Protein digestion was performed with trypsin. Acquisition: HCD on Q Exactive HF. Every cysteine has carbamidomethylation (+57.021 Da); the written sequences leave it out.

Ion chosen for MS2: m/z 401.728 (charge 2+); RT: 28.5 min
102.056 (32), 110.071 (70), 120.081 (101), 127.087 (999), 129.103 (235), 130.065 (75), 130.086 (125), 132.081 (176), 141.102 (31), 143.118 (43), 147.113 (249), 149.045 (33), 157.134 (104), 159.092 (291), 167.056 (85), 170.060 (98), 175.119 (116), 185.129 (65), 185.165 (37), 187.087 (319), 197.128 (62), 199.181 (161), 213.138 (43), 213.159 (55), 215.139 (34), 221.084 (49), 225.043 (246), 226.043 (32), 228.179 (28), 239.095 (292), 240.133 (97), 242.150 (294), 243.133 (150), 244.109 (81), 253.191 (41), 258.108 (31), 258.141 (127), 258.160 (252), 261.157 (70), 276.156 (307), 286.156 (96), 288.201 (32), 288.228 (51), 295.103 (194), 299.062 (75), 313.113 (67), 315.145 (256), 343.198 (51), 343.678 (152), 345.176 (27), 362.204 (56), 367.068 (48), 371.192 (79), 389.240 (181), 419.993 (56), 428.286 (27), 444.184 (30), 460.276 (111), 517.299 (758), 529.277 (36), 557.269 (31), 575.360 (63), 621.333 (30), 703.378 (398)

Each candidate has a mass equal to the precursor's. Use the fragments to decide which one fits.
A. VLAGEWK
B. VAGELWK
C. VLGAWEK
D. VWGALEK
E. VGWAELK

(D)

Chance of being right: 99%
Peak identities:
| m/z | ion |
|---|---|
| 517.30 | y5 |
| 703.38 | y6 |
| 276.16 | y2 |
| 242.15 | GAL internal |
| 159.09 | W immonium |
| 315.15 | WGA internal |
| 258.16 | a2 |
| 147.11 | y1 |
| 129.10 | y1-H2O |
| 389.24 | y3 |
| 343.68 | y6-NH3^2 |
| 130.09 | y1-NH3 |
| 460.28 | y4 |
| 286.16 | b2 |
| 371.19 | GALE internal |
| 102.06 | E immonium |